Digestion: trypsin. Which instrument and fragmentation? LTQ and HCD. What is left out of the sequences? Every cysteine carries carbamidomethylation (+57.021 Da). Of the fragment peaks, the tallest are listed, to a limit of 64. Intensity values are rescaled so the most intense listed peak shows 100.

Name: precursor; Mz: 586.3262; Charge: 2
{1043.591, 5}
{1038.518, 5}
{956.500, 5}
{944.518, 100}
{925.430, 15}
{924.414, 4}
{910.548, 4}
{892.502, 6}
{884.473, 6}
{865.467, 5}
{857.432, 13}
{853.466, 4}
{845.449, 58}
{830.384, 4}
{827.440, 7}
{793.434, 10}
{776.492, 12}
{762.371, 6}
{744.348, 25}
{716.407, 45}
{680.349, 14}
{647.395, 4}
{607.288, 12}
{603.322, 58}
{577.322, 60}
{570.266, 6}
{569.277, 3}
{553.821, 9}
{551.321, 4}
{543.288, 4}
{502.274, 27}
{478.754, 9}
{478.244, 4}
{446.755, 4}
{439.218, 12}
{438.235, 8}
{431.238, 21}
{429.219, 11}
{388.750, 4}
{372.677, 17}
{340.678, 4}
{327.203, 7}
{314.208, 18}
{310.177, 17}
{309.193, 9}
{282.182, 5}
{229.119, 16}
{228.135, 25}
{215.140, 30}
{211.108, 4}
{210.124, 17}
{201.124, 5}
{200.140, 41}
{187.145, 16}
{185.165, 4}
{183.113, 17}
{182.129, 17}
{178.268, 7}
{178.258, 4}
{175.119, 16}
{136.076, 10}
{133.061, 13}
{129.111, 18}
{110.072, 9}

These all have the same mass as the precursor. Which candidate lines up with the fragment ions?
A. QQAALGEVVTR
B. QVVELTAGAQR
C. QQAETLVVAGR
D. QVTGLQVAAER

B
b and y ions matched to peaks: 2 for A, 10 for B, 2 for C and 4 for D.

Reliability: 99%
Identified fragments:
y1: 175.119
a2: 200.140
internal VE-CO: 201.124
b2-H2O: 210.124
b2-NH3: 211.108
b2: 228.135
internal VE: 229.119
b3-H2O: 309.193
b3-NH3: 310.177
b3: 327.203
y4: 431.238
b4-H2O: 438.235
b4-NH3: 439.218
y5: 502.274
b5-H2O: 551.321
prec-H2O 2+: 577.322
y6: 603.322
y7: 716.407
y8-H2O: 827.440
y8: 845.449
y9: 944.518
y10: 1043.591
Looks chimeric with: TLVIHEVM(+15.99)GR, 2+, precursor 585.82. Ions: b2 215.140, b3 314.208, y4 478.244, y5 607.288, y6 744.348, y7 857.432, y8 956.500